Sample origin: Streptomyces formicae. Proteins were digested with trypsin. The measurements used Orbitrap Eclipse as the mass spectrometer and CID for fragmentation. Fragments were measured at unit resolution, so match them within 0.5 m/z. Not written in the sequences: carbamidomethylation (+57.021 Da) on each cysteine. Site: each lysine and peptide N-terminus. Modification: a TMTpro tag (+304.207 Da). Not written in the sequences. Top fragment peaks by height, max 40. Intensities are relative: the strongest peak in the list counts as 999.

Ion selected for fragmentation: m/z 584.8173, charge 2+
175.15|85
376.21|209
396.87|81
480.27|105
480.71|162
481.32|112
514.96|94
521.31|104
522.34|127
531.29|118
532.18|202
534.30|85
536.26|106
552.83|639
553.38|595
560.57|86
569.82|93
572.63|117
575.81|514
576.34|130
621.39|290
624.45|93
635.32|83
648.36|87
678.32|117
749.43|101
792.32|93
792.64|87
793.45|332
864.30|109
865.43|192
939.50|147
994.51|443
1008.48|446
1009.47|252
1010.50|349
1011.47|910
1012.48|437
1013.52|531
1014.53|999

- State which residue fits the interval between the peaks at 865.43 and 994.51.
  Observed difference: 129.08. Matching residue: glutamate (E). Residue mass: 129.04.

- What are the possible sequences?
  {"ASASPFER": "99%"}

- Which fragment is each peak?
  y1 +R (175.15); y5 (635.32); y7 +SA (793.45); b1 +A (376.21); b3 +SA (534.30); b4 +S (621.39); b6 +PF (865.43); b7 +E (994.51); y4-NH3 (531.29); precursor-H2O++ (575.81)

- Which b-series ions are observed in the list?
  b1, b3, b4, b6 and b7.

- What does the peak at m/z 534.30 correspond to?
  The signal at m/z 534.30 corresponds to b3, namely the first 3 residues (ASA), charge 1+.

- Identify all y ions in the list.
  y1, y5 and y7.

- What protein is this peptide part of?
  Uncharacterized protein (KY5_0616c, A0A291Q2D8), residues 10 to 17.